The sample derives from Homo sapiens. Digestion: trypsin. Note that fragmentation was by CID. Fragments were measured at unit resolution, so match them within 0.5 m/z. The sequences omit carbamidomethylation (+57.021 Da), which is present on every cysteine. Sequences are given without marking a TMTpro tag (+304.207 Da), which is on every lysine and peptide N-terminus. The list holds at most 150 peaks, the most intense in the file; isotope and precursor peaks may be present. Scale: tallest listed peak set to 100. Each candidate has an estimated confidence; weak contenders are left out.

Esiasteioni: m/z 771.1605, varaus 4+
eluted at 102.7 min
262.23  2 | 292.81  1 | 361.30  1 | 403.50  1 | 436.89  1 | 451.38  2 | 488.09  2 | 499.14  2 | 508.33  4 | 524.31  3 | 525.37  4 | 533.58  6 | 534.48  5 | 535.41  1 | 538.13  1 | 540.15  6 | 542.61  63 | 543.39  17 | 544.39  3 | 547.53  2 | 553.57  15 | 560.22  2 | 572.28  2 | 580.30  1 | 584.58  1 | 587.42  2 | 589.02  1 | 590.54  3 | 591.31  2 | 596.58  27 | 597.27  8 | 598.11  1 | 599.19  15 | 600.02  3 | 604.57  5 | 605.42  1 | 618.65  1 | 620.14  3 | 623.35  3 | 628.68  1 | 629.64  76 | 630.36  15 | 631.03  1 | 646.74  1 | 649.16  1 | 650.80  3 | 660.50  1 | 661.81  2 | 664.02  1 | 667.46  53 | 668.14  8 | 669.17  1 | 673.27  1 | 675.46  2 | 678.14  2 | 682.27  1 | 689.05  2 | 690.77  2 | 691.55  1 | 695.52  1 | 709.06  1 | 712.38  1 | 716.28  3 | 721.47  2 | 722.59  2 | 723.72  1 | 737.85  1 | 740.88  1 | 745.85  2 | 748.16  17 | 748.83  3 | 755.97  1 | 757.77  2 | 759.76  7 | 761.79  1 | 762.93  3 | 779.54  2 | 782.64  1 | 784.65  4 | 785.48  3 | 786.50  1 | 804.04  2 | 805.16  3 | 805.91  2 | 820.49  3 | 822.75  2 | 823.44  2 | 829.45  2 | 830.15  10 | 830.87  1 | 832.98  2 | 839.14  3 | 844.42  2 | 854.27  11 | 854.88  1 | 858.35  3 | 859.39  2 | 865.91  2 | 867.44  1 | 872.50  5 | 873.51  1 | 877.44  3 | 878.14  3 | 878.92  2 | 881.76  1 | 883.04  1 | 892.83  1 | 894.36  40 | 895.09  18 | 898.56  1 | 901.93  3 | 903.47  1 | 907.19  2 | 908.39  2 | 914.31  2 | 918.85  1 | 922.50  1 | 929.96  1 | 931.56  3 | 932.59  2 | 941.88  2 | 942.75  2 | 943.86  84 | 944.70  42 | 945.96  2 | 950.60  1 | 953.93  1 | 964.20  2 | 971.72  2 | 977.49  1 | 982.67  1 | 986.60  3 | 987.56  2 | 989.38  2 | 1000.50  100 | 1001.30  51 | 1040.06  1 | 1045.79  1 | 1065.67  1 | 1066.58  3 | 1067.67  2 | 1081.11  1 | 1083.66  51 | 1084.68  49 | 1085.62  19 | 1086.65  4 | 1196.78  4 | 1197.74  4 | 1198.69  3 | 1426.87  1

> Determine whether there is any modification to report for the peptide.
No modifications to list.

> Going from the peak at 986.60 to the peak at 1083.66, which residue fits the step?
The match is proline (P): gap 97.06, residue mass 97.05.

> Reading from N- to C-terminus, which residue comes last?
It is arginine (R).

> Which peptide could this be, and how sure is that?
IIDKEGDDYEVIPNSNFYVSR
Assignment confidence: very high, 99%

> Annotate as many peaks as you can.
1000.50 is b12 2+ | 943.86 is b11 2+ | 542.61 is y9 2+ | 1083.66 is y9 | 894.36 is b10 2+ | 748.16 is b8 2+ | 599.19 is y10 2+ | 854.27 is y7-H2O | 604.57 is b5 2+ | 872.50 is y7 | 1196.78 is y10 | 524.31 is y4 | 986.60 is y8 | 1066.58 is y9-NH3 | 987.56 is y8 13C | 1067.67 is y9-NH3 13C | 873.51 is y7 13C